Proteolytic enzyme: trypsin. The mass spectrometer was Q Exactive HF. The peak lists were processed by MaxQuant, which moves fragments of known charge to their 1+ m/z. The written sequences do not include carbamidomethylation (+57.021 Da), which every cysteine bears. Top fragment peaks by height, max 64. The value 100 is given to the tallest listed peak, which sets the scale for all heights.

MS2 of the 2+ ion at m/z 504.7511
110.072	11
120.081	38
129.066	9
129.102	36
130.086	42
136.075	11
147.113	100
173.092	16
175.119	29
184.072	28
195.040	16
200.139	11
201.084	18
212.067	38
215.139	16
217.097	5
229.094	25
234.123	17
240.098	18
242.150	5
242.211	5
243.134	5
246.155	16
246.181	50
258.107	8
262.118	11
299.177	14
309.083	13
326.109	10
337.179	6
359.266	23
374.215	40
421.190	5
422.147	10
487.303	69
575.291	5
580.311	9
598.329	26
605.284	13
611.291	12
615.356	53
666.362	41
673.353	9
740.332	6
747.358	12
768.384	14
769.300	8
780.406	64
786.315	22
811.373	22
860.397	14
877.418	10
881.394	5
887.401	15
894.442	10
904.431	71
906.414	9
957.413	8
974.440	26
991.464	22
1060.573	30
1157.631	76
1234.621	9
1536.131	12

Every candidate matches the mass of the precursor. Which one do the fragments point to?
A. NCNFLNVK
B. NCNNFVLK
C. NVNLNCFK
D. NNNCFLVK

NNNCFLVK, listed as D. b and y ions matched: 3 for A, 3 for B, 2 for C and 7 for D.

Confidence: firm
Explained peaks: {"y1": 147.113, "y2": 246.181, "y3": 359.266, "y5": 666.362, "y6": 780.406, "y7": 894.442, "b2": 229.094, "y1-H2O": 129.102, "y1-NH3": 130.086, "y7-NH3": 877.418, "b2-NH3": 212.067, "b3-NH3": 326.109, "internal-CFL": 421.190, "internal-NCF": 422.147, "imm. F": 120.081}